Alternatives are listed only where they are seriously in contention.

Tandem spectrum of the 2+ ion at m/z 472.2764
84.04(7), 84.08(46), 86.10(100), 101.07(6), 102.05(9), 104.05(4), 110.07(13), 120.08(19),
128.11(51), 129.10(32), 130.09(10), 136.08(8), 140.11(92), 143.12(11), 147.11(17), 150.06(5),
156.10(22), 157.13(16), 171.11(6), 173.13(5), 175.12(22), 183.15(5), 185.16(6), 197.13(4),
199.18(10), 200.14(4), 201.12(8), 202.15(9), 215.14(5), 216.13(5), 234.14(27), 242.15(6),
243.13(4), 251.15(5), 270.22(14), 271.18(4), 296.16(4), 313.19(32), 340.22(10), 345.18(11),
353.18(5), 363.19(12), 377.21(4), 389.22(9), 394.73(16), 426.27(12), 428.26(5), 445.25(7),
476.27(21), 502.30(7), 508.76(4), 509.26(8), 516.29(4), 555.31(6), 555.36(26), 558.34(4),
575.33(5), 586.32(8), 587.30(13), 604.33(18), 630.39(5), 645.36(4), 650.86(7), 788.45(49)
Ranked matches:
#1 K[Propionyl]QIEELK: uncertain, 40%
#2 none of these: uncertain, 60%
Assigned peaks: 84.04 imm. E-H2O, 84.08 imm. K-NH3, 86.10 imm. L/I, 101.07 imm. Q, 102.05 imm. E, 129.10 y1-H2O, 130.09 y1-NH3, 147.11 y1, 157.13 a1, 296.16 b2-NH3, 313.19 b2, 426.27 b3, 555.31 b4

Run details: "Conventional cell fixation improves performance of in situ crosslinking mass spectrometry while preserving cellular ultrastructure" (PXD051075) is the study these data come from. The study covers Escherichia coli and Homo sapiens. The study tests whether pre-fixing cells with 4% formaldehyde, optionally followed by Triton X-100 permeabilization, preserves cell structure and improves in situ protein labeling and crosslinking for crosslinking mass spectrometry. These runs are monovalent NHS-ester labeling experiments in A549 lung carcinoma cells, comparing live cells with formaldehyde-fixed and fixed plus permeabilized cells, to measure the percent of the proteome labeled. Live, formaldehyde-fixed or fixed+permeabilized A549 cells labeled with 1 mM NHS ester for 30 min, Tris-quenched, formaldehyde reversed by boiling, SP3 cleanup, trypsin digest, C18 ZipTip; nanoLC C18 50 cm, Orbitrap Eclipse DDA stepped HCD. The sample: strain: A549; material: cells; treatment: no fixation; dose: 1 mM labeling reagent; time: 30 min labeling; medium: Ham's F-12K with 10% FBS. Protease for the digest: trypsin. The instrument was Orbitrap Eclipse, and the fragmentation method was HCD.